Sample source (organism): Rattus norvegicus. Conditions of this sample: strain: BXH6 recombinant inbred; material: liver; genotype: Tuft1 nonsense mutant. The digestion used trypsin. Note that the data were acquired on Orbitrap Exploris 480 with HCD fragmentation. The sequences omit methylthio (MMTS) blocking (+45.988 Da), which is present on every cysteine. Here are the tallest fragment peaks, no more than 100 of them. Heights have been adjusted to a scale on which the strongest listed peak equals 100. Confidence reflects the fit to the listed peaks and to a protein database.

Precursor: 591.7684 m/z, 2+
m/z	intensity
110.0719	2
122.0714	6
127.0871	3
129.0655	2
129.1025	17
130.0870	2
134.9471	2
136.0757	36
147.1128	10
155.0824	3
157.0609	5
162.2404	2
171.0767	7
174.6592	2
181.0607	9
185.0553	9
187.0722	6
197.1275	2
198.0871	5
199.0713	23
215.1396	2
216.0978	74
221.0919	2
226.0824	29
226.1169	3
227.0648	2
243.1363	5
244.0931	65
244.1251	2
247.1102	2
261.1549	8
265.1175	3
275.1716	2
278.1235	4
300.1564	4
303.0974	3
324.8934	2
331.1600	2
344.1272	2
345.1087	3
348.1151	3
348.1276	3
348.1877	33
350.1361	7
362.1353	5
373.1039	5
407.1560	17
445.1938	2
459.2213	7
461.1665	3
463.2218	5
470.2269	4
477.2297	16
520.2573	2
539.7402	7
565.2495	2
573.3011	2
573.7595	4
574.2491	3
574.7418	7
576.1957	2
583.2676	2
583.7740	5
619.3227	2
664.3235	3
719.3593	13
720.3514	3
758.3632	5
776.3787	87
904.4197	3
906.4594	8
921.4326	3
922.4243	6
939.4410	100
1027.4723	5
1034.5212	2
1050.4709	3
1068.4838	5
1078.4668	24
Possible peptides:
  NEYGELESNK (99%)
PTMs: none
Monoisotopic mass: 1181.5200 Da
Precursor mass error: +1.9 ppm
Explained intensity: 72%
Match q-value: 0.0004
Protein match: Protein-glutamine gamma-glutamyltransferase 2 (Tgm2, Q9WVJ6)
Protein positions: 318-327
Observed mass: 1181.522 Da
Assigned peaks:
- y1-H2O, 129.1025
- y1-NH3, 130.0870
- immonium Y, 136.0757
- y1, 147.1128
- internal GE, 187.0722
- internal EL-CO, 215.1396
- a2, 216.0978
- internal YG, 221.0919
- b2-H2O, 226.0824
- b2-NH3, 227.0648
- internal EL, 243.1363
- b2, 244.0931
- y2, 261.1549
- internal GEL, 300.1564
- y3-NH3, 331.1600
- y3, 348.1877
- internal EYG, 350.1361
- b3, 407.1560
- y4-H2O, 459.2213
- internal YGEL, 463.2218
- y8²⁺, 470.2269
- y4, 477.2297
- b5-NH3, 576.1957
- y6, 719.3593
- y7-H2O, 758.3632
- y7, 776.3787
- y8-H2O, 921.4326
- y8, 939.4410
- y9-H2O, 1050.4709
- y9, 1068.4838